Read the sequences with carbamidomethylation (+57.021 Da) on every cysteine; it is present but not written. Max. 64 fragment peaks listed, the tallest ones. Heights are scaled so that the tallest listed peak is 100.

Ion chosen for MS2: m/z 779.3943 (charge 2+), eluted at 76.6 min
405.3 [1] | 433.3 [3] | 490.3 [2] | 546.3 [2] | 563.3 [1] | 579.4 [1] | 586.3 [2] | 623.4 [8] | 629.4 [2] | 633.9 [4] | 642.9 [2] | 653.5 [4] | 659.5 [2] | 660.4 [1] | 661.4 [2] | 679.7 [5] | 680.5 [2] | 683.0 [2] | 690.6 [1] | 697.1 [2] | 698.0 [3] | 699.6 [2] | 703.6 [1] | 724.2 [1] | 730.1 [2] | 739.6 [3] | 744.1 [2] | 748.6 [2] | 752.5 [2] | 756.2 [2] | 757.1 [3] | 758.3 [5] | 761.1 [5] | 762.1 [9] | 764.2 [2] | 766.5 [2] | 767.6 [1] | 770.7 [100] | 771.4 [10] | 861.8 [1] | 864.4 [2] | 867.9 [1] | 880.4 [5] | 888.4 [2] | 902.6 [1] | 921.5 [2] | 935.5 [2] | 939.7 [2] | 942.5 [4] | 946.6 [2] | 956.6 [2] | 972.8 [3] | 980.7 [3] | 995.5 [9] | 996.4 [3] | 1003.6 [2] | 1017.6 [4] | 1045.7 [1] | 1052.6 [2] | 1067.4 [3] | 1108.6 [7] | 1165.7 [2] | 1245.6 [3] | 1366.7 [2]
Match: QAIHIDNIYWER
Conf.: 99%
Mods: none | Elemental formula: C71H104N20O20 | Precursor error: +0.3 ppm | Explained intensity: 54% | Backbone bonds with an ion: 6 of 11 | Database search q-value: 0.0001 | Protein match: CDP-glycerol glycerophosphotransferase family protein (NWMN_0187, A0A0H3KA93) | Location: 6-17 | Protein's organism: Staphylococcus aureus | Observed mass: 1556.774 Da | Residues the ladder does not order: Q1-I3, Y9-R12
Peaks accounted for:
* 770.7 = precursor-H2O²⁺
* 995.5 = y7
* 623.4 = y9²⁺
* 1108.6 = y8
* 880.4 = y6
* 653.5 = y4
* 1245.6 = y9
* 433.3 = b4-NH3
* 996.4 = y7 13C
* 888.4 = b8-NH3
* 661.4 = b6-NH3
* 546.3 = b5-NH3
* 766.5 = y5

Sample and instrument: Derived from Staphylococcus aureus subsp. aureus str. Newman. Experimental condition: strain: Newman; material: cells; medium: chemically defined medium without methionine; treatment: methionine addition after methionine deprivation; dose: 10 mM methionine; time: 240 min after methionine addition; method: Orbitrap Elite, label-free. Peptides were generated by digestion with trypsin. Peptides were fragmented with CID. Fragment m/z values are accurate only to about 0.5.